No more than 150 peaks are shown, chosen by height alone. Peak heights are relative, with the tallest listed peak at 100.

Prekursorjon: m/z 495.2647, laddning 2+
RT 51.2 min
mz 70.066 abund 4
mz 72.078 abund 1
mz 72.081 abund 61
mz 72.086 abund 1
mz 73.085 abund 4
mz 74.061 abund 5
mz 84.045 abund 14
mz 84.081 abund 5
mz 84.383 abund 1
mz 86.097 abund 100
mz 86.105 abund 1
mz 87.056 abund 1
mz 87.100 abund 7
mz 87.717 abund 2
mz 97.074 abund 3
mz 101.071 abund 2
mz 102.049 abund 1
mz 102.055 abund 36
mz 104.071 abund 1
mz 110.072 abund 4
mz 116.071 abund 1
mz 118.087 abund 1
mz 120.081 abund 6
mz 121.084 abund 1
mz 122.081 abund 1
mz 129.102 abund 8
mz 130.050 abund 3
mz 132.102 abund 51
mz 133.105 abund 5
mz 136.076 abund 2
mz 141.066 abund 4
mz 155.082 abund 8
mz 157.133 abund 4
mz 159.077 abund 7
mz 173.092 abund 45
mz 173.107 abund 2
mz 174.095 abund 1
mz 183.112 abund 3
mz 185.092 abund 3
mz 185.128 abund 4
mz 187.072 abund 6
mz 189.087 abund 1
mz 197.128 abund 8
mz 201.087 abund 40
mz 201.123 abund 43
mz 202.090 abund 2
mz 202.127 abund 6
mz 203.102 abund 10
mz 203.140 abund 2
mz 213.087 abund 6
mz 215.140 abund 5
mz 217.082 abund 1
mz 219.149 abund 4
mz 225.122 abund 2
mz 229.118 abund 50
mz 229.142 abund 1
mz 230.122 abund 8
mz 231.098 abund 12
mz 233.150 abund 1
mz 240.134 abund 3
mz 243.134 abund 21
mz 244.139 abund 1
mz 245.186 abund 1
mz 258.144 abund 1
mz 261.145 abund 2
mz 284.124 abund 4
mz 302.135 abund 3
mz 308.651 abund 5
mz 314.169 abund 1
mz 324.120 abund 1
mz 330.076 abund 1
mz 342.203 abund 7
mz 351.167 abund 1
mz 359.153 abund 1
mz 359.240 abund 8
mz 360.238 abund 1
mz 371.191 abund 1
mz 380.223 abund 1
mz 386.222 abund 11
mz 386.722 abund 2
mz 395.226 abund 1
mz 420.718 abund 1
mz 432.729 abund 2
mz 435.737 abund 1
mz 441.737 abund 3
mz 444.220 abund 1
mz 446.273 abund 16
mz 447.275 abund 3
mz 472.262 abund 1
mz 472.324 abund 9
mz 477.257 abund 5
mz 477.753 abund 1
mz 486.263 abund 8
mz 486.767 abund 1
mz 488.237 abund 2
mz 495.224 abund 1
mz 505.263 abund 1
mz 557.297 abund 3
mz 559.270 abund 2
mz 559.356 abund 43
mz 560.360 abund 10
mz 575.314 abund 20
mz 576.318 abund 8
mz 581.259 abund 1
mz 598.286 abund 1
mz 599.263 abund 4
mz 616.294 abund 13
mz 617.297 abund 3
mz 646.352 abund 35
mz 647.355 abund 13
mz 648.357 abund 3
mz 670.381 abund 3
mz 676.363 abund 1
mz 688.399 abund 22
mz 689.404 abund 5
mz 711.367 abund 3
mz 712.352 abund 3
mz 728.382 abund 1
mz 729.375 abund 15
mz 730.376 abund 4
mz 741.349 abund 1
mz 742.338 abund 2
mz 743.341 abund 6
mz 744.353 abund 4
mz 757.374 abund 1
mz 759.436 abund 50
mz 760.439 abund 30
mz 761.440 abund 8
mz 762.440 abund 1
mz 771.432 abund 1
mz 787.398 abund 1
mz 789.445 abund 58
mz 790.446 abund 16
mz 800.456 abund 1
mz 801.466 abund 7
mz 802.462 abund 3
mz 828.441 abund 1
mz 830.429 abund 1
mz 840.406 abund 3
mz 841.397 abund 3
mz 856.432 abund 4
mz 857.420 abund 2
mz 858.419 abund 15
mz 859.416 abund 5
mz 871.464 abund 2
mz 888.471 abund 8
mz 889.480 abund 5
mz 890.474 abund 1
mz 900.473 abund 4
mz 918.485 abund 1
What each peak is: 74.061 (immonium T), 84.045 (immonium E-18), 86.097 (immonium L/I), 87.100 (immonium L/I+i), 102.055 (immonium E), 132.102 (y1), 133.105 (y1+i), 173.092 (a2), 174.095 (a2+i), 183.112 (int SL-18), 185.128 (y2-18), 189.087 (int ES-28), 201.087 (b2), 201.123 (int SL), 202.090 (b2+i), 202.127 (int SL+i), 203.102 (int ET-28), 203.140 (y2), 213.087 (int ET-18), 217.082 (int ES), 231.098 (int ET), 284.124 (b3-18), 302.135 (b3), 359.240 (y3), 386.222 (y7-18(2+)), 386.722 (y7-18(2+)+i), 395.226 (y7(2+)), 420.718 (b8-18(2+)), 472.324 (y4), 486.263 (parent-18(2+)), 486.767 (parent-18(2+)+i), 559.356 (y5), 560.360 (y5+i), 670.381 (y6-18), 688.399 (y6), 689.404 (y6+i), 771.432 (y7-18), 787.398 (b7), 789.445 (y7), 790.446 (y7+i), 841.397 (b8-17), 900.473 (y8-18), 918.485 (y8)
Interpretation: AETESLRAL
Posterior probability: 99%
Modifications: none
Calculated monoisotopic mass: 988.5189 Da
Error: -4.1 ppm
Matched intensity: 50%
Protein's organism: Homo sapiens
Observed mass: 988.515 Da
Residues whose order the peaks leave open: none

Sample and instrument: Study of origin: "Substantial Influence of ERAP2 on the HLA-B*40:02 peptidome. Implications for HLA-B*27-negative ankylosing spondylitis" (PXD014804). The sample was taken from Homo sapiens. Measurement was carried out with no protease digestion. MS2 spectra: HCD, acquired on Q Exactive.